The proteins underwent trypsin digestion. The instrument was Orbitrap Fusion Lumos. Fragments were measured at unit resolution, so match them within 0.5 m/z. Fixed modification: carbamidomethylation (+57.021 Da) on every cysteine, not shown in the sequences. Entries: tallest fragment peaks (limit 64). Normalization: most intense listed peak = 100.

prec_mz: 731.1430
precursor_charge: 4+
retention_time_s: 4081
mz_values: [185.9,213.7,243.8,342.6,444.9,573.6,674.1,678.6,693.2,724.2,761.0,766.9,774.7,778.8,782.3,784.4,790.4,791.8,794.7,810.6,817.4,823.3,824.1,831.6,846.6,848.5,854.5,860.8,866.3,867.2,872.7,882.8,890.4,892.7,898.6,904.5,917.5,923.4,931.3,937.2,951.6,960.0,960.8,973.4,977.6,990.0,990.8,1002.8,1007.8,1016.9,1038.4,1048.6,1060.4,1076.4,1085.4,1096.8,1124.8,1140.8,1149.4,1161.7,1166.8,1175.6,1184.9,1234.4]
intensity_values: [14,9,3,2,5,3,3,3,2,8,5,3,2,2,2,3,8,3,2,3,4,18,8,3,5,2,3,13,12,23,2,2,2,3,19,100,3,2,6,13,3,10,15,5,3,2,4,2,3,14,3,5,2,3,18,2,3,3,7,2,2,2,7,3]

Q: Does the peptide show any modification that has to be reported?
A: None.

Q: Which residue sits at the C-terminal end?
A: R = arginine.

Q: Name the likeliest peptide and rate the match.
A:
  LVLEVAQHLGENTVRTIAMDGTEGLVR	high, 99%

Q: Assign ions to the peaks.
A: 846.6 is y8, 977.6 is y9, 1048.6 is y10, 867.2 is y16++, 960.0 is y18++, 1016.9 is y19++, 1085.4 is y20++, 1149.4 is y21++, 1184.9 is y22++, 1234.4 is y23++, 823.3 is y23+++, 866.3 is y24+++, 1124.8 is b21++, 937.2 is y26+++ or b17++

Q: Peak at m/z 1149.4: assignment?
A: That peak, m/z 1149.4, is y21++: the last 21 residues (QHLGENTVRTIAMDGTEGLVR), charge 2+.

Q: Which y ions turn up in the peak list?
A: y8, y9, y10, y16, y18, y19, y20, y21, y22, y23 and y24.

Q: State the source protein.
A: ATP synthase subunit beta (ATP5F1B, A0A6J0SV67), residues 98 to 124.